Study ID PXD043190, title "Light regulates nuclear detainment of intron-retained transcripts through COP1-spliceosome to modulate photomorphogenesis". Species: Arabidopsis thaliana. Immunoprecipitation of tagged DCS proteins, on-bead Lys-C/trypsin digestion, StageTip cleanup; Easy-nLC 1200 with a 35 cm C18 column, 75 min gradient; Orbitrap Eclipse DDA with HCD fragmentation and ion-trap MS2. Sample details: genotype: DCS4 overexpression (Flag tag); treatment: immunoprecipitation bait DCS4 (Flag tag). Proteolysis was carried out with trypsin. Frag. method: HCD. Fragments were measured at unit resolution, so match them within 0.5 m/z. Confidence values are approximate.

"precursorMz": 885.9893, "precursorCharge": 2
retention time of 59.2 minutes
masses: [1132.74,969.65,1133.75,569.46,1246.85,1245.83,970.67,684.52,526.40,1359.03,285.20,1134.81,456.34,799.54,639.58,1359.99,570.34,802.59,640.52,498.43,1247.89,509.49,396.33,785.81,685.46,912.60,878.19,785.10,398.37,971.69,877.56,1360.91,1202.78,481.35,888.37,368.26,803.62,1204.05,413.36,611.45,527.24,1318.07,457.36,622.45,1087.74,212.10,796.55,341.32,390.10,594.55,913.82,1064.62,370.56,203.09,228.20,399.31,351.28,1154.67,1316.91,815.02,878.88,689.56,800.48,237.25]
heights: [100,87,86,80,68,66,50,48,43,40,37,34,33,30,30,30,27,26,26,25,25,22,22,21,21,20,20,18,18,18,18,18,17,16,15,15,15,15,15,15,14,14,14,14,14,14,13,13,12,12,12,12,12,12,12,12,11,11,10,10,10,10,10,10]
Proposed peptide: KGVQLLYGLDDLPRPS - 99%
Chemical formula: C80H131N21O24
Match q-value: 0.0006
Observed mass: 1769.964 Da
Termini: one end was not made by the enzyme
Peak assignments: b3 (285.20), y3-H2O (341.32), b4-NH3 (396.33), b4 (413.36), y4 (456.34), y4 isotope (457.36), a5 (498.43), b5-NH3 (509.49), b5 (526.40), b5 isotope (527.24), y5 (569.46), y5 isotope (570.34), b6-NH3 (622.45), b6 (639.58), y6 (684.52), y6 isotope (685.46), y7 (799.54), y7 isotope (800.48), b7 (802.59), b7 isotope (803.62), y8 (912.60), y9 (969.65), y9 isotope (970.67), b10 (1087.74), y10 (1132.74), y10 isotope (1133.75), b11 (1202.78), y11 (1245.83), y12 (1359.03), y12 isotope (1359.99)